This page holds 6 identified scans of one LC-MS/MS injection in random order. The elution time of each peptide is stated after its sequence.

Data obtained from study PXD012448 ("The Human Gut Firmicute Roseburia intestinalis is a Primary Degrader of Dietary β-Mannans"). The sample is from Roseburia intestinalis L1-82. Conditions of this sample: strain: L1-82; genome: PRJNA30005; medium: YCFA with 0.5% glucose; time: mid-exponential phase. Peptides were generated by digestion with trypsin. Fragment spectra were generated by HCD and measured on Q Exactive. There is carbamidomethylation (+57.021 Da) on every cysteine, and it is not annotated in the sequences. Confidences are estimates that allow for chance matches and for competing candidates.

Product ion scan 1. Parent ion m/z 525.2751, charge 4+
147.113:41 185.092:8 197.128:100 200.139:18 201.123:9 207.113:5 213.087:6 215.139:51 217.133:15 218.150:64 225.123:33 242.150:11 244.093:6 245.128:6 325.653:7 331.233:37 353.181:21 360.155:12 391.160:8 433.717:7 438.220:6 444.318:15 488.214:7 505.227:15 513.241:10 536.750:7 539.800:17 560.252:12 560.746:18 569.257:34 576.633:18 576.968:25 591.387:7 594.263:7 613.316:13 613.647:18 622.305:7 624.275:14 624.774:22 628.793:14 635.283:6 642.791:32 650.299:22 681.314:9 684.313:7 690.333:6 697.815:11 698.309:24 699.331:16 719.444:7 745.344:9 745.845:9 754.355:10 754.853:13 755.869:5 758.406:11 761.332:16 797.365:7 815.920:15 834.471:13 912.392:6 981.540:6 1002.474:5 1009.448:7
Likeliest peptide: EIQPDGSRHPFDQFIIAK, probability 99%
Identified fragments: 147.113 is y(1), 218.150 is y(2), 331.233 is y(3), 444.318 is y(4), 591.387 is y(5), 719.444 is y(6), 834.471 is y(7), 981.540 is y(8), 539.800 is y(9)++, 758.406 is y(13)++, 815.920 is y(14)++, 576.633 is y(15)+++, 754.355 is b(13)++, 200.139 is y(2)-H2O, 201.123 is y(2)-NH3, 225.123 is b(2)-H2O, 353.181 is b(3)-H2O, 1002.474 is b(9)-H2O, 681.314 is b(12)-H2O++, 745.344 is b(13)-H2O++, 215.139 is a(2), 185.092 is PD-CO internal, 213.087 is PD internal, 217.133 is PF-CO internal, 242.150 is IQ internal, 244.093 is DQ internal, 245.128 is PF internal, 360.155 is PFD internal, 391.160 is FDQ internal, 438.220 is GSRH internal, 488.214 is PFDQ internal, 513.241 is PDGSR internal, 635.283 is PFDQF internal, 650.299 is PDGSRH internal, 576.968 is y(15)+++ isotope, 745.845 is b(13)-H2O++ isotope, 754.853 is b(13)++ isotope
Elution time: 30.2 minutes

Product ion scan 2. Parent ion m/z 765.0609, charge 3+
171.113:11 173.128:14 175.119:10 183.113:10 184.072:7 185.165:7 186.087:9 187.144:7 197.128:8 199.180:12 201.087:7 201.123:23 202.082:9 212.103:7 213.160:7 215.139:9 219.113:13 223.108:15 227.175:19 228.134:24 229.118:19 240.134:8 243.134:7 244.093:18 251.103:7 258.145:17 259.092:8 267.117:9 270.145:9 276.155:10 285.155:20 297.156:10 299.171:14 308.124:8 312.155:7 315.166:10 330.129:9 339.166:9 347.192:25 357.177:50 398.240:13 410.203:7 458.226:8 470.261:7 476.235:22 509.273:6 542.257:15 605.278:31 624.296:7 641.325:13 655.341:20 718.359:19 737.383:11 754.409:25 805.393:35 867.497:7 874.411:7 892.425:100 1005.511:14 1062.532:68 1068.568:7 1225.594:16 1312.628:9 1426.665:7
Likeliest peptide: IDQINAVLNSYGISSIEEAEK, probability 99%
Identified fragments: 276.155 is y(2), 347.192 is y(3), 476.235 is y(4), 605.278 is y(5), 718.359 is y(6), 805.393 is y(7), 892.425 is y(8), 1005.511 is y(9), 1062.532 is y(10), 1225.594 is y(11), 1312.628 is y(12), 1426.665 is y(13), 229.118 is b(2), 357.177 is b(3), 470.261 is b(4), 655.341 is b(6), 754.409 is b(7), 867.497 is b(8), 1068.568 is b(10), 258.145 is y(2)-H2O, 458.226 is y(4)-H2O, 874.411 is y(8)-H2O, 339.166 is b(3)-H2O, 737.383 is b(7)-NH3, 201.123 is a(2), 171.113 is AV internal, 184.072 is NS-H2O internal, 185.165 is VL-CO internal, 186.087 is NA internal, 201.087 is EA internal, 202.082 is NS internal, 213.160 is VL internal, 215.139 is IE-CO internal, 223.108 is SY-CO internal, 228.134 is IN internal, 243.134 is IE internal, 244.093 is DQ internal, 251.103 is SY internal, 259.092 is EE internal, 285.155 is NAV internal, 297.156 is LNS-H2O internal, 299.171 is INA internal, 308.124 is SYG internal, 315.166 is LNS internal, 330.129 is EEA internal, 398.240 is INAV internal
Elution time: 52.8 minutes

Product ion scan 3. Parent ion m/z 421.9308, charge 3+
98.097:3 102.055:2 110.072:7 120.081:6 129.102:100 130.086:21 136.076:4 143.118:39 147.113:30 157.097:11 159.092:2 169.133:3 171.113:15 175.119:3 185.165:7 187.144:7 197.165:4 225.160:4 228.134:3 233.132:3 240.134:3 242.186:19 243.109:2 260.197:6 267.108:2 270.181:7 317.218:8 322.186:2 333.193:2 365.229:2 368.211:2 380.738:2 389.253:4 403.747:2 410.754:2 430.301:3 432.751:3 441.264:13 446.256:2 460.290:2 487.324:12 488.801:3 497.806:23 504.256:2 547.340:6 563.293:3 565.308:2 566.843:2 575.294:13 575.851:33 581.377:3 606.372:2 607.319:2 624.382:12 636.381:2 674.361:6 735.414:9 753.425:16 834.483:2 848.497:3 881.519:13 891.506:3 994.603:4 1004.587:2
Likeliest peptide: LGVLKEHGLGLK, probability 99%
Identified fragments: 147.113 is y(1), 260.197 is y(2), 317.218 is y(3), 430.301 is y(4), 487.324 is y(5), 624.382 is y(6), 753.425 is y(7), 881.519 is y(8), 441.264 is y(8)++, 994.603 is y(9), 497.806 is y(9)++, 547.340 is y(10)++, 365.229 is y(10)+++, 575.851 is y(11)++, 171.113 is b(2), 270.181 is b(3), 834.483 is b(8), 1004.587 is b(10), 129.102 is y(1)-H2O, 130.086 is y(1)-NH3, 735.414 is y(7)-H2O, 368.211 is y(7)-H2O++, 432.751 is y(8)-NH3++, 488.801 is y(9)-H2O++, 566.843 is y(11)-H2O++, 143.118 is a(2), 242.186 is a(3), 157.097 is GV internal, 228.134 is GLG internal, 267.108 is EH internal, 102.055 is immonium E, 110.072 is immonium H
Elution time: 19.3 minutes

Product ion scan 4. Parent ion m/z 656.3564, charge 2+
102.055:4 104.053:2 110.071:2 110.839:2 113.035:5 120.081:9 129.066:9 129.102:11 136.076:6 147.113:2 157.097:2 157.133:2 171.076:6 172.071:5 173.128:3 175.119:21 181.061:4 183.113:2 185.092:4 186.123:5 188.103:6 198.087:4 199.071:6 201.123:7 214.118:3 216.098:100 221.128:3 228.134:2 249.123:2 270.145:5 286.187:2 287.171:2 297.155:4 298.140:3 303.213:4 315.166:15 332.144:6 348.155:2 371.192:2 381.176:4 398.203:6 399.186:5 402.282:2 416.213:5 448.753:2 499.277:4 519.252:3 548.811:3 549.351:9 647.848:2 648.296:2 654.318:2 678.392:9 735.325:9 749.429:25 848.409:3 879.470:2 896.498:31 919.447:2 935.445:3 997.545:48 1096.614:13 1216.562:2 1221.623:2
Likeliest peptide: TNVTFAEFVKR, probability 99%
Identified fragments: 175.119 is y(1), 303.213 is y(2), 402.282 is y(3), 549.351 is y(4), 678.392 is y(5), 749.429 is y(6), 896.498 is y(7), 448.753 is y(7)++, 997.545 is y(8), 499.277 is y(8)++, 1096.614 is y(9), 548.811 is y(9)++, 216.098 is b(2), 315.166 is b(3), 416.213 is b(4), 286.187 is y(2)-NH3, 879.470 is y(7)-NH3, 198.087 is b(2)-H2O, 199.071 is b(2)-NH3, 297.155 is b(3)-H2O, 298.140 is b(3)-NH3, 398.203 is b(4)-H2O, 399.186 is b(4)-NH3, 188.103 is a(2), 287.171 is a(3), 647.848 is parent-NH3++, 173.128 is VT-CO internal, 183.113 is VT-H2O internal, 186.123 is NV-CO internal, 201.123 is VT internal, 214.118 is NV internal, 221.128 is TF-CO internal, 249.123 is TF internal, 348.155 is FAE internal, 102.055 is immonium E, 120.081 is immonium F
Elution time: 26.4 minutes

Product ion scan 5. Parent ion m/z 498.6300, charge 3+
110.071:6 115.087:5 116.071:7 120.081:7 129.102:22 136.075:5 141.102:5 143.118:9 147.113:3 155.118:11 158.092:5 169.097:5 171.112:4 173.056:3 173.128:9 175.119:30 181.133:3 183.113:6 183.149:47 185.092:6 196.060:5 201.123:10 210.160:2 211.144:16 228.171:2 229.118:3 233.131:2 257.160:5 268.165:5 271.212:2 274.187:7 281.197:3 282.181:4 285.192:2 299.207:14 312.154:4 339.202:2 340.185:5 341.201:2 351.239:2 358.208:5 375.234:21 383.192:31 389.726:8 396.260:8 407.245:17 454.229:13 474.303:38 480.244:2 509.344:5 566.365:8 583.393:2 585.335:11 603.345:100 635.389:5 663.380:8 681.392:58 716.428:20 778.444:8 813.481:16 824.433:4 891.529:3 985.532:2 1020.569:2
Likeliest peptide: KVAPLGDPIEVTVR, probability 99%
Identified fragments: 175.119 is y(1), 274.187 is y(2), 375.234 is y(3), 474.303 is y(4), 603.345 is y(5), 716.428 is y(6), 813.481 is y(7), 407.245 is y(7)++, 985.532 is y(9), 228.171 is b(2), 299.207 is b(3), 396.260 is b(4), 509.344 is b(5), 566.365 is b(6), 681.392 is b(7), 341.201 is b(7)++, 778.444 is b(8), 389.726 is b(8)++, 891.529 is b(9), 1020.569 is b(10), 158.092 is y(1)-NH3, 257.160 is y(2)-NH3, 358.208 is y(3)-NH3, 585.335 is y(5)-H2O, 210.160 is b(2)-H2O, 211.144 is b(2)-NH3, 281.197 is b(3)-H2O, 282.181 is b(3)-NH3, 141.102 is b(3)-H2O++, 663.380 is b(7)-H2O, 271.212 is a(3), 143.118 is VA-CO internal, 169.097 is AP internal, 171.112 is VA internal, 173.056 is GD internal, 173.128 is VT-CO internal, 183.113 is VT-H2O internal, 201.123 is VT internal, 229.118 is EV internal, 268.165 is VAP internal, 339.202 is APLG internal, 340.185 is PIE internal, 383.192 is PLGD internal, 480.244 is PLGDP internal
Elution time: 28.0 minutes

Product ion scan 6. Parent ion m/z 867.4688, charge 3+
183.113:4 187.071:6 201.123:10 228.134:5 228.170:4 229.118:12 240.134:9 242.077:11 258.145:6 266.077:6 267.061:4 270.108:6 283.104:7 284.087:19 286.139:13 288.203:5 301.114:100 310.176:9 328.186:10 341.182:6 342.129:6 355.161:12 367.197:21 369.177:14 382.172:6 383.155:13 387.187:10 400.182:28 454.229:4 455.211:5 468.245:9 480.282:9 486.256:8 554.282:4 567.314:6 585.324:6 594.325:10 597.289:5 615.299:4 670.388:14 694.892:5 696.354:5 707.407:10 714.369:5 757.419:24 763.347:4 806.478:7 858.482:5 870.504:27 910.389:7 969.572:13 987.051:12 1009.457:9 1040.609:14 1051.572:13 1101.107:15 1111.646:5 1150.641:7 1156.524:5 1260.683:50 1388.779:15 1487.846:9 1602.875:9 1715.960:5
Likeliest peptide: NGEVVEGTVIDVKPDEIVLNIGYK, probability 99%
Identified fragments: 310.176 is y(2), 367.197 is y(3), 480.282 is y(4), 594.325 is y(5), 707.407 is y(6), 806.478 is y(7), 1260.683 is y(11), 1388.779 is y(12), 694.892 is y(12)++, 1487.846 is y(13), 1602.875 is y(14), 1715.960 is y(15), 858.482 is y(15)++, 987.051 is y(18)++, 1051.572 is y(19)++, 1101.107 is y(20)++, 1150.641 is y(21)++, 301.114 is b(3), 400.182 is b(4), 283.104 is b(3)-H2O, 284.087 is b(3)-NH3, 382.172 is b(4)-H2O, 383.155 is b(4)-NH3, 183.113 is TV-H2O internal, 187.071 is GE internal, 201.123 is TV internal, 228.134 is LN internal, 228.170 is VK internal, 229.118 is EV internal, 240.134 is GTV-H2O internal, 258.145 is GTV internal, 286.139 is GEV internal, 328.186 is EVV internal, 341.182 is KPD internal, 342.129 is PDE internal, 387.187 is VEGT internal, 455.211 is PDEI internal, 554.282 is PDEIV internal
Elution time: 49.4 minutes